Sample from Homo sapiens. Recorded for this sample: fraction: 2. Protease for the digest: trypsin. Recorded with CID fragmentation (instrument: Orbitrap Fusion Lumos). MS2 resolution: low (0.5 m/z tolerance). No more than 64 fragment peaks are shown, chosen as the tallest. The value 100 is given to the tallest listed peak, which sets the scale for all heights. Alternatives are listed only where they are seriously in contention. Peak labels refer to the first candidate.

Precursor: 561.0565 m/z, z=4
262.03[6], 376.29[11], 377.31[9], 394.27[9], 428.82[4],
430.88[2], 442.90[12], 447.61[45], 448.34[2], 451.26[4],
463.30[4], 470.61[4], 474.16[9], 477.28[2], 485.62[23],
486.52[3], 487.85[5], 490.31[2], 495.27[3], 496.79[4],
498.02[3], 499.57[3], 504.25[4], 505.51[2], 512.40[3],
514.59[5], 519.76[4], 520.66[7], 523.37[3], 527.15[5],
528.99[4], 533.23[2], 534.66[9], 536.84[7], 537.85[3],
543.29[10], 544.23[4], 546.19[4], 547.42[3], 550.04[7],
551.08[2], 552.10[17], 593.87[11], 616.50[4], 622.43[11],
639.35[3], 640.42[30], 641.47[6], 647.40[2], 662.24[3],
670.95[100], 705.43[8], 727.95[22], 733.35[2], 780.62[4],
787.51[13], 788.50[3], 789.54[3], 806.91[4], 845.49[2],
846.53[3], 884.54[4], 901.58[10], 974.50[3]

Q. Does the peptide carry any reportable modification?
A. Yes. Modification list: a TMT 6/10/11-plex tag on the N-terminus and a TMT 6/10/11-plex tag on K16.

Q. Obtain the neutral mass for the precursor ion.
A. Using (m/z − 1.00728) × 4, the mass is 2240.197 Da.

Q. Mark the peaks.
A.
ion	m/z
y1	376.29
y4	789.54
y8++	593.87
y10++	670.95
y10+++	447.61
y11++	727.95
y11+++	485.62
y12+++	534.66
b4	640.42
b5	787.51
b5++	394.27
b6-NH3	884.54
y9++ or b4-H2O	622.43
b6 or y14++	901.58
b4 M+1	641.47
b5 M+1	788.50

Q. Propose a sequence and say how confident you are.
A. [TMT6plex]-LPSLFNPGNPDAFHEK[TMT6plex]
Match probability: 0.99

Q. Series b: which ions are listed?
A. b4 and b5.

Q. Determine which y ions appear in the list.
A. y1, y4, y8, y10, y11 and y12.

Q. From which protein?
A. Conserved oligomeric Golgi complex subunit 2 (COG2, Q14746), residues 328 to 343.

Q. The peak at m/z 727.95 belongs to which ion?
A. mz=727.95; ion=y11++; description=the last 11 residues (NPGNPDAFHEK), charge 2+